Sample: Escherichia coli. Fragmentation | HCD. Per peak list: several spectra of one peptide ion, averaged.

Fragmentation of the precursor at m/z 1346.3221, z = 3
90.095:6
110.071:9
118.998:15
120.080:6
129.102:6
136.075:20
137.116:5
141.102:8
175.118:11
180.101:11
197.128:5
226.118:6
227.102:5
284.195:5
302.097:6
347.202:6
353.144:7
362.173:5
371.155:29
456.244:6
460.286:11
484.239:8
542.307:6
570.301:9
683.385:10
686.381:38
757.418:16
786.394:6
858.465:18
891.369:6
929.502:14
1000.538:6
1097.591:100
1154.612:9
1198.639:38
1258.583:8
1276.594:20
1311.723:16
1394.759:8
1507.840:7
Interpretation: YVIGHLCSSSTQPASDIYEDEGILM(+15.99)ITPAATAPELTAR [0.90]
Modifications: oxidation on M25; Chemical formula: C175H278N44O61S2; Calculated mass: 4035.9445 Da; Order taken from the database: Y1-H5, S8-Q12, P13-M25, P33-E34, T36-A37
Peak assignments: 110.071 (immonium H), 136.075 (immonium Y), 175.118 (y1), 226.118 (internal-QP), 227.102 (internal-PE), 284.195 (internal-GIL), 302.097 (internal-DEG), 347.202 (y3), 362.173 (internal-M(+15.99)IT), 371.155 (internal-PASD), 456.244 (y9-H2O²⁺), 460.286 (y4), 484.239 (internal-PASDI), 542.307 (a5), 570.301 (b5), 683.385 (b6), 686.381 (y6), 757.418 (y7), 786.394 (b7), 858.465 (y8), 929.502 (y9), 1000.538 (y10), 1097.591 (y11), 1198.639 (y12), 1258.583 (b12-H2O), 1276.594 (b12), 1311.723 (y13), 1394.759 (y14-CH4SO), 1507.840 (y15-CH4SO)